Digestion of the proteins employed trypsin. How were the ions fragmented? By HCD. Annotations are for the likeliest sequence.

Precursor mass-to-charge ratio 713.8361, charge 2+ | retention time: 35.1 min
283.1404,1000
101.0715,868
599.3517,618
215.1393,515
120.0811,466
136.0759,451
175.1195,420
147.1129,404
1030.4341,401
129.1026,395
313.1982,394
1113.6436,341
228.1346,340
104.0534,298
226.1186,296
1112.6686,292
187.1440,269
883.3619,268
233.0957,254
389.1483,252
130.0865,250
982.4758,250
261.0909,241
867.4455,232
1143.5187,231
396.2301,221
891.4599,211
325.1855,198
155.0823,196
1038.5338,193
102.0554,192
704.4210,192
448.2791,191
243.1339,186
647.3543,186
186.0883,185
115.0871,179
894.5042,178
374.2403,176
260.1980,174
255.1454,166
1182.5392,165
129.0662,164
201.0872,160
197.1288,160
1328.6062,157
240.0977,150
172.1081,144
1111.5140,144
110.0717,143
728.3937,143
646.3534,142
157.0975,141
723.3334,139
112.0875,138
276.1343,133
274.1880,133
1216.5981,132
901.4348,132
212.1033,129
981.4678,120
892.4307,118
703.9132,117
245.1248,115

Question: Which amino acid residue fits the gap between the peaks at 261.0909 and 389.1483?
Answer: The distance between the peaks is 128.0574, which fits the residue mass of glutamine (Q), 128.0586.

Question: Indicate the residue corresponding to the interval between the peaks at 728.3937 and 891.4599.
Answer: Delta = 163.0662; match: tyrosine (Y) (residue mass 163.0633).

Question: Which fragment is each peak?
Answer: y1 +K (147.1129), y3 +VQ (374.2403), y5 +PQ (599.3517), y6 +E (728.3937), y7 +Y (891.4599), y8 +F (1038.5338), b2 +ME (261.0909), b3 +Q (389.1483), y1-H2O (129.1026), y1-NH3 (130.0865), a2 (233.0957), PQV internal (325.1855), imm Q (101.0715), imm E (102.0554), imm M (104.0534), imm F (120.0811), imm Y (136.0759)

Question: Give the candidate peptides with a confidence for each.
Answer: MEQFYEPQVQK [fairly high]
Another precursor seems to contribute: PGQLFC[Carbamidomethyl]C[Carbamidomethyl]DSTIK [z=2] - b2 (155.0823), y2 (260.1980), b3 (283.1404), y4 (448.2791), y6 (723.3334), y7 (883.3619), y8 (1030.4341), y9 (1143.5187), y11 (1328.6062)